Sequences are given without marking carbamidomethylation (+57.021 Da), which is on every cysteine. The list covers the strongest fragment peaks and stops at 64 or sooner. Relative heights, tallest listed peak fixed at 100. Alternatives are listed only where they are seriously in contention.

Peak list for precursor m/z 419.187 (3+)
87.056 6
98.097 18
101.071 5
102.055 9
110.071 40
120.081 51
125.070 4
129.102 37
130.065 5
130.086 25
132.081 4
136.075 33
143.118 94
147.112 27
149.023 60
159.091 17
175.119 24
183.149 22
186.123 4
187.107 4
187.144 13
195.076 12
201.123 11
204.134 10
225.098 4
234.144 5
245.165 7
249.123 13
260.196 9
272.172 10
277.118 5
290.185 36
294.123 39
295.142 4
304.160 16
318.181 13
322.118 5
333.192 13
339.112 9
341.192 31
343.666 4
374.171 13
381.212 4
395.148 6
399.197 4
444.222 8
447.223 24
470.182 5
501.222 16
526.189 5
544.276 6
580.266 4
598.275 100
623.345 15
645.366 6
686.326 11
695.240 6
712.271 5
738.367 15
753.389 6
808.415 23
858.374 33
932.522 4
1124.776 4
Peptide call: NPWGDSHEWK [90%]
Precursor neutral mass: 1254.539 Da
Matched peaks:
a1	87.056
E immonium	102.055
H immonium	110.071
y1-H2O	129.102
y1-NH3	130.086
y1	147.112
W immonium	159.091
b2-NH3	195.076
y2	333.192
y5++	343.666
y3-H2O	444.222
y5	686.326
y7	858.374

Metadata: organism=Schistosoma mansoni. Conditions of this sample: material: esophageal fragment of adult worm; time: adult, 45 days after mouse infection. Proteins were subjected to digestion with trypsin. Acquisition instrument: Q Exactive HF.